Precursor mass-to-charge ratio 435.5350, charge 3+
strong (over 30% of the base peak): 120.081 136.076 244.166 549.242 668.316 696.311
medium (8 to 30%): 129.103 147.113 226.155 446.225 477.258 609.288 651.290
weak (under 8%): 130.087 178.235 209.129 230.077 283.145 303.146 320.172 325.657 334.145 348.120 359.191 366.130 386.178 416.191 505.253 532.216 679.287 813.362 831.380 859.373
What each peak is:
mz,ion
147.113,y1
244.166,y2
359.191,y3
446.225,y4
609.288,y5
320.172,b2
549.242,b4
696.311,b5
859.373,b6
129.103,y1-H2O
130.087,y1-NH3
226.155,y2-H2O
303.146,b2-NH3
532.216,b4-NH3
679.287,b5-NH3
668.316,a5
831.380,a6
230.077,internal-ND
348.120,internal-YSD-H2O
366.130,internal-YSD
386.178,internal-RND
120.081,imm. F
136.076,imm. Y
Possible sequences:
1) YRNDFYSDPK, probability 0.99
Modifications: none; Formula: C59H81N15O19; Mass error: -0.1 ppm; Explained intensity: 92%; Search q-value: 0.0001; Precursor neutral mass: 1303.583 Da; Residues the ladder does not order: Y1-R2, N3-D4

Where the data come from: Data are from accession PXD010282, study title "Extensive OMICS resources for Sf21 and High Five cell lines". The study covers Spodoptera frugiperda and Trichoplusia ni. Sample conditions: strain: High Five; material: cells; extract: tryptic peptides, high pH reversed-phase prefractionated; method: MaxQuant Andromeda peak list, HCD FTMS. The proteins had been digested by trypsin. These are deconvoluted peaks, so an ion of higher charge, the precursor included, can appear at its 1+ m/z.